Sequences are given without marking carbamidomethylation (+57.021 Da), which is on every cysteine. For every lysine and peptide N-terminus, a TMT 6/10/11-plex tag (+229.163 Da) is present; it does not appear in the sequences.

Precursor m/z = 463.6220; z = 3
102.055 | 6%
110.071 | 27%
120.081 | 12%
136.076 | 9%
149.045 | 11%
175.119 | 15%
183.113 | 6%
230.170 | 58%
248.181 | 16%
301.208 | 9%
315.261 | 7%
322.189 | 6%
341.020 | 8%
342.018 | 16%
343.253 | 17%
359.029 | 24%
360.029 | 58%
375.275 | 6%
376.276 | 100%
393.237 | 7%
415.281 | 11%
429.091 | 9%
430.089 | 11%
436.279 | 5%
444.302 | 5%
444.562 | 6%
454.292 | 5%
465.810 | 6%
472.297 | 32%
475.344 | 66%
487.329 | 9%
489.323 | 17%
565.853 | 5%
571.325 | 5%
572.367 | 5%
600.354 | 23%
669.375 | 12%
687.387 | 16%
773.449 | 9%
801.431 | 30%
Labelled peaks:
376.276 y1
475.344 y2
343.253 b1
472.297 b2
600.354 b3
687.387 b4
801.431 b5
669.375 b4-H2O
315.261 a1
444.302 a2
102.055 Imm-E
230.170 intact tag
Assignment: LEQSNIVK, probability 99%
Modified residues: only the fixed ones
Formula: C56[13C]8H111N13[15N]2O18
Error: +0.1 ppm
Share of listed intensity explained: 53%
Backbone bonds with an ion: 7 of 7
From protein: Peptidyl-prolyl cis-trans isomerase FKBP4 (Fkbp4, Q9QVC8)
Location: 267-274
Precursor neutral mass: 1387.844 Da
Order taken from the database: none

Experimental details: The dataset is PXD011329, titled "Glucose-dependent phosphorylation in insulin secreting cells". The sample was taken from Rattus norvegicus. Recorded for this sample: strain: INS-1E; material: cell lysate; medium: Krebs-Ringer bicarbonate HEPES buffer; multiplexed conditions: high glucose 16.7 mM and low glucose 2.5 mM at 5, 30 and 60 min. Enzyme: trypsin. Mass spectrometer: LTQ Orbitrap Elite.